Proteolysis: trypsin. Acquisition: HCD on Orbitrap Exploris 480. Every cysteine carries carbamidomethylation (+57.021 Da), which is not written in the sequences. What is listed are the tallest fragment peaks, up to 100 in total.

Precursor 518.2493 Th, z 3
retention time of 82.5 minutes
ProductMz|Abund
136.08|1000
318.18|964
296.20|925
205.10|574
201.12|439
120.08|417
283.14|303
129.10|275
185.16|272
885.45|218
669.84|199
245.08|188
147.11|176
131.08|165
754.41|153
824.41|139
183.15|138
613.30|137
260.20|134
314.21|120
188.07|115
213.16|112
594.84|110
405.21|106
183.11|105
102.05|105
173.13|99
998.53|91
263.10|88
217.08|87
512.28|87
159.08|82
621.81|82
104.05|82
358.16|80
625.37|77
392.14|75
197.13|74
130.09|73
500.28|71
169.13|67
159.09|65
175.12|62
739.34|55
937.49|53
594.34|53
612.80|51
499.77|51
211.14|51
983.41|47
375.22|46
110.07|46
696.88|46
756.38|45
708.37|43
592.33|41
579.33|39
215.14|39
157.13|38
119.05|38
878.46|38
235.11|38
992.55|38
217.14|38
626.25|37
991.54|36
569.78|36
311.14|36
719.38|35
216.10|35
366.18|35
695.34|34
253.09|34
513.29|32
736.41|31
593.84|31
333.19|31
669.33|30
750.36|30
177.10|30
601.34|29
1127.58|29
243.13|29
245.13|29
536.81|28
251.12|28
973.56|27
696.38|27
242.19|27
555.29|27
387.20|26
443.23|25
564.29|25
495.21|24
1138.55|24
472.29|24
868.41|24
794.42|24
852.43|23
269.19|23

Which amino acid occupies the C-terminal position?
Residue: lysine (K).

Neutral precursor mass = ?
1551.726 Da, where the mass equals 3 times (m/z − 1.00728).

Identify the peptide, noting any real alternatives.
YFDELMELHDLK 99%

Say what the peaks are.
102.05 -> imm. E | 104.05 -> imm. M | 110.07 -> imm. H | 120.08 -> imm. F | 129.10 -> y1-H2O | 130.09 -> y1-NH3 | 136.08 -> imm. Y | 147.11 -> y1 | 242.19 -> y2-H2O | 260.20 -> y2 | 283.14 -> a2 | 311.14 -> b2 | 358.16 -> int(DEL) | 366.18 -> int(LHD) | 375.22 -> y3 | 392.14 -> int(FDE) | 443.23 -> y7 2+ | 499.77 -> y8 2+ | 512.28 -> y4 | 564.29 -> y9 2+ | 612.80 -> y10-H2O 2+ | 613.30 -> y10-NH3 2+ | 621.81 -> y10 2+ | 625.37 -> y5 | 695.34 -> y11 2+ | 754.41 -> y6 | 885.45 -> y7 | 998.53 -> y8 | 1127.58 -> y9

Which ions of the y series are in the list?
y1, y2, y3, y4, y5, y6, y7, y8, y9, y10 and y11.

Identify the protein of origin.
Uncharacterized protein (DWX27_04365, A0A412PGV5, Bacteroides intestinalis), residues 89 to 100.

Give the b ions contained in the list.
b2.